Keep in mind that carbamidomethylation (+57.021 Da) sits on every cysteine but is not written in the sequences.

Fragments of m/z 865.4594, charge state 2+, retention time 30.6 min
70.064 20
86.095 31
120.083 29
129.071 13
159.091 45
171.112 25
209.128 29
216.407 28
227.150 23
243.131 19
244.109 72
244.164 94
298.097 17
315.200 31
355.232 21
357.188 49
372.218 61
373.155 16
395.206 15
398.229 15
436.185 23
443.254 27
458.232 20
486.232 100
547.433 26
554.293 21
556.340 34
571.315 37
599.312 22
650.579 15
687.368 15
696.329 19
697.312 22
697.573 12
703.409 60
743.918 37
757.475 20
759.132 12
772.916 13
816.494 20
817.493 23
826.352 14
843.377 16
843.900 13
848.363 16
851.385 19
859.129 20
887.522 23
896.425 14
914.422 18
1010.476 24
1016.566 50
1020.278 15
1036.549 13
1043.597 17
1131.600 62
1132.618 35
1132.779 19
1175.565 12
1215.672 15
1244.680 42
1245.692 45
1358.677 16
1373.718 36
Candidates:
1) WGLEIDEALFLAGAPK (0.99)
Modified residues: none | Chemical formula: C82H124N18O23 | Precursor error: -2.6 ppm | Intensity explained: 65% | Bond coverage: 13 of 15 | Protein match: 5'-nucleotidase, cytosolic IB (NT5C1B, F7AJ59) | Position in protein: 550-565 | Order not shown by the fragments: W1-G2, P15-K16
Fragment matches: 70.064 Imm-P, 86.095 Imm-L/I, 120.083 Imm-F, 159.091 Imm-W, 171.112 GL internal, 243.131 LE internal, 244.109 b2, 244.164 y2, 315.200 y3, 357.188 b3, 372.218 y4, 443.254 y5, 486.232 b4, 556.340 y6, 571.315 a5, 599.312 b5, 687.368 y13++, 696.329 b6-H2O, 703.409 y7, 743.918 y14++, 816.494 y8, 843.377 b7, 887.522 y9, 896.425 b8-H2O, 914.422 b8, 1016.566 y10, 1131.600 y11, 1244.680 y12, 1245.692 y12 iso1, 1358.677 b12, 1373.718 y13

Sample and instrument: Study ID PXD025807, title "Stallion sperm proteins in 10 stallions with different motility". Species sampled: Equus caballus. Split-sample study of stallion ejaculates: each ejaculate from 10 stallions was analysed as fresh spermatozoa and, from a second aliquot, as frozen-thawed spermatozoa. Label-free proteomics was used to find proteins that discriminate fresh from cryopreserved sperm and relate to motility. Conditions of this sample: material: spermatozoa; method: reversed-phase UHPLC, positive ESI, Q-TOF, auto MS/MS, label-free. Protease used: trypsin. The experiment used CID for fragmentation.